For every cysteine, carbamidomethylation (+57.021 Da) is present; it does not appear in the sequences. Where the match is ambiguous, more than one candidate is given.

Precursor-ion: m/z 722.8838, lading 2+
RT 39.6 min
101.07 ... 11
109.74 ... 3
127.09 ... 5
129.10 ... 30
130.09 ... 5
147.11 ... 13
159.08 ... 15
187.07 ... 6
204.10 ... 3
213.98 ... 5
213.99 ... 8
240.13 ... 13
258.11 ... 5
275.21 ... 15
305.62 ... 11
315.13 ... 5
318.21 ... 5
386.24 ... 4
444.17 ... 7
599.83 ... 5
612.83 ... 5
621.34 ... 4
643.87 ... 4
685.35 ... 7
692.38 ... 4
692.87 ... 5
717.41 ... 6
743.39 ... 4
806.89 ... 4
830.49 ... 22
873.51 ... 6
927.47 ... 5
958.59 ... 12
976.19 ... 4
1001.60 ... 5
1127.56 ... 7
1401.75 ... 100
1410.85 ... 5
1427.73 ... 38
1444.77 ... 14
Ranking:
* DAQEKLELAEK[Carbamyl]K, 60%
* DAQEK[Carbamyl]LELAEKK, 30%
Measured neutral mass: 1443.753 Da
Peak labels, taking the likeliest candidate: y_1 147.11 | y_2 318.21 | y_7 873.51 | y_8 1001.60 | b_2 187.07 | b_3 315.13 | b_4 444.17 | b_6 685.35 | b_8 927.47 | b_10 1127.56 | y_1-H2O 129.10 | y_1-NH3 130.09 | y_6-NH3 743.39 | y_10-NH3^2 621.34 | a_2 159.08 | p 1444.77 | immonium Q 101.07

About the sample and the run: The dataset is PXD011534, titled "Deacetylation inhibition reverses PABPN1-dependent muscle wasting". The origin of the sample is Mus musculus. Recorded for this sample: genotype: PABPN1 knockdown (shRNA); extract: acetyl-lysine peptide enrichment. Digested with trypsin. The peptides were measured on Q Exactive.